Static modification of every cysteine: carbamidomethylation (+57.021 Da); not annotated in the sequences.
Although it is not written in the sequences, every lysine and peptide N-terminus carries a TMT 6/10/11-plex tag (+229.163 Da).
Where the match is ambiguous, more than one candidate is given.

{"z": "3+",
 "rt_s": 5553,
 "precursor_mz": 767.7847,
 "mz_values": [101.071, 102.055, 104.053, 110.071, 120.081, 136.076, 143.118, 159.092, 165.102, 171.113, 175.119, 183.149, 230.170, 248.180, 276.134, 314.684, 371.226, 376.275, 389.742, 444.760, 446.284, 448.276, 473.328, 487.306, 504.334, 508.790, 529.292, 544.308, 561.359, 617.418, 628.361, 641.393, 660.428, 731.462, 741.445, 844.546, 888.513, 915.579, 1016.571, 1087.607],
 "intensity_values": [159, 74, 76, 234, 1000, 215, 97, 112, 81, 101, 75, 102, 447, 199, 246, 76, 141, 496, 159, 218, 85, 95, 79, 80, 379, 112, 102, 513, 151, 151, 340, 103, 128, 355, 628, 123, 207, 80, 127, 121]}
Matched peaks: 376.28 [y1 +K] | 504.33 [y2 +Q] | 617.42 [y3 +L] | 731.46 [y4 +N] | 844.55 [y5 +I] | 915.58 [y6 +A] | 529.29 [b3 +QGN] | 628.36 [b4 +V] | 741.45 [b5 +L] | 888.51 [b6 +F] | 1016.57 [b7 +Q] | 1087.61 [b8 +A] | 487.31 [y2-NH3] | 143.12 [int AV-CO] | 171.11 [int AV] | 276.13 [int FQ] | 101.07 [imm Q] | 102.06 [imm E] | 120.08 [imm F] | 230.17 [tag ion]
Proposed sequence: QGNVLFQAVEAAINLQK [99%]
Mods: only the fixed ones
Elemental formula: C98[13C]8H175N25[15N]2O29
Matched intensity: 64%
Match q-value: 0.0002
Organism: Oreochromis niloticus
Measured neutral mass: 2300.332 Da

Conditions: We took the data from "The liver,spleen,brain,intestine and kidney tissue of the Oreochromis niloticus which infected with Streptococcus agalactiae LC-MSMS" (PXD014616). Species: Oreochromis niloticus niloticus. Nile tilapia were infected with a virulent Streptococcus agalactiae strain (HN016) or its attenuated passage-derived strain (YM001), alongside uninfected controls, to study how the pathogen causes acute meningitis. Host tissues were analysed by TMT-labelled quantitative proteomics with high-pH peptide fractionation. Sample conditions: fraction: 10. The protease used was trypsin. Fragmentation was carried out by HCD, with Q Exactive as the instrument.